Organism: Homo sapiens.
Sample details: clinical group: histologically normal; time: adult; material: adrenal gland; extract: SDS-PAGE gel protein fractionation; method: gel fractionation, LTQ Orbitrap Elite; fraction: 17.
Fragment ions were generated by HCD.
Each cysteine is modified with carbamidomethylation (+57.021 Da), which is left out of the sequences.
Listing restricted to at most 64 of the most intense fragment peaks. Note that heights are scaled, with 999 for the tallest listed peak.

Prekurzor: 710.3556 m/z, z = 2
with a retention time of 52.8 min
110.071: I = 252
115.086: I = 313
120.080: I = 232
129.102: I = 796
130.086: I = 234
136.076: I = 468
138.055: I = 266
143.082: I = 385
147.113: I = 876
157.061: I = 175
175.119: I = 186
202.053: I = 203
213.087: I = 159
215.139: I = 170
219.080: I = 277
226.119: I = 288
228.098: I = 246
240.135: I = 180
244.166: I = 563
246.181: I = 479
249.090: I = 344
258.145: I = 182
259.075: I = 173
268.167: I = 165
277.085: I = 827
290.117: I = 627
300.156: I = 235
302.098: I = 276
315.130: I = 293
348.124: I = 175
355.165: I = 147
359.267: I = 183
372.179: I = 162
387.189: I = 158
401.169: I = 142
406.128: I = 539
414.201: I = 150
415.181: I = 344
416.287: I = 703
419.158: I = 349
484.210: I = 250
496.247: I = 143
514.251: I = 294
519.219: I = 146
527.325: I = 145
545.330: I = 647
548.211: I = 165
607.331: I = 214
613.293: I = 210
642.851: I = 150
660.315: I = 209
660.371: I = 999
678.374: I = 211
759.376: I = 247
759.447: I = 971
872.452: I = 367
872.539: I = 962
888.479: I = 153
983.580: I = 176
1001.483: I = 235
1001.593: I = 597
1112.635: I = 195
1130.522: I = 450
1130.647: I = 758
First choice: AAM[+15.9949]EELVDEGLVK, almost certain, 99%
Modifications: oxidation on M3 | Calculated monoisotopic mass: 1418.6963 Da | Mass error: +0.2 ppm | Matched intensity: 36% | Backbone bonds with an ion: 8 of 12 | Protein match: Aldo-keto reductase family 1 member B1 (AKR1B1, P15121) | Location: 143-155 | Organism: Homo sapiens | Neutral mass: 1418.697 Da | Order taken from the database: E5-D8
Ions assigned:
| m/z | ion |
|---|---|
| 115.086 | a2+ |
| 129.102 | y1-H2O+ |
| 130.086 | y1-NH3+ |
| 143.082 | b2+ |
| 147.113 | y1+ |
| 226.119 | b3-CH4SO+ |
| 246.181 | y2+ |
| 290.117 | b3+ |
| 300.156 | int. EGL |
| 302.098 | int. DEG |
| 348.124 | int. AM[+15.9949]E |
| 359.267 | y3+ |
| 372.179 | int. EEL |
| 401.169 | int. VDEG |
| 406.128 | int. M[+15.9949]EE |
| 415.181 | int. DEGL |
| 416.287 | y4+ |
| 419.158 | b4+ |
| 545.330 | y5+ |